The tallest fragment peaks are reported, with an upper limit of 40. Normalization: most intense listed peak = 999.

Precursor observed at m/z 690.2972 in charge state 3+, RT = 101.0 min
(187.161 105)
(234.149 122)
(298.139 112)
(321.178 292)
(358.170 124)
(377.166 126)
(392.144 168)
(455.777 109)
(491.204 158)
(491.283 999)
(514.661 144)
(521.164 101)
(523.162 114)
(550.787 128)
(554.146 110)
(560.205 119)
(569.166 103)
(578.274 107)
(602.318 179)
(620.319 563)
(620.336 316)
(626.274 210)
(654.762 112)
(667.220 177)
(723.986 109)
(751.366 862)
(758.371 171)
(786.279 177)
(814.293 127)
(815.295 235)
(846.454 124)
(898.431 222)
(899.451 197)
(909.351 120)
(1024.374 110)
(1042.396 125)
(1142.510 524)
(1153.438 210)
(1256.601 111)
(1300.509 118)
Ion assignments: 234.149 -> y2, 321.178 -> y3, 392.144 -> DEF internal, 491.283 -> y5, 602.318 -> y6-H2O, 620.319 -> y6, 667.220 -> b6, 751.366 -> y7, 814.293 -> b7, 898.431 -> y8, 909.351 -> b8-H2O, 1024.374 -> b9-H2O, 1042.396 -> b9, 1142.510 -> y10, 1153.438 -> b10-H2O, 1300.509 -> b11-H2O
Possible identities:
  GSEYDDFLDEFMEAVSSK [99%]
Mods: none; Calculated mass: 2067.8619 Da; Error: +3.8 ppm; Cleavages seen: 10 of 17; Protein: NADP-dependent malic enzyme (ME1, P48163); Location: 218-235; Taxon: Homo sapiens; Neutral mass: 2067.870 Da; Residues whose order the peaks leave open: G1-D6, A14-V15, S17-K18

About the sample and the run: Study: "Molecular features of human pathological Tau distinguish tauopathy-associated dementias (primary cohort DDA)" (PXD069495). Source organism: Homo sapiens. Sample details: material: cerebral cortex; clinical group: Alzheimer disease; extract: sarkosyl-insoluble fraction. Proteins were subjected to digestion with trypsin. Data were collected on timsTOF Pro.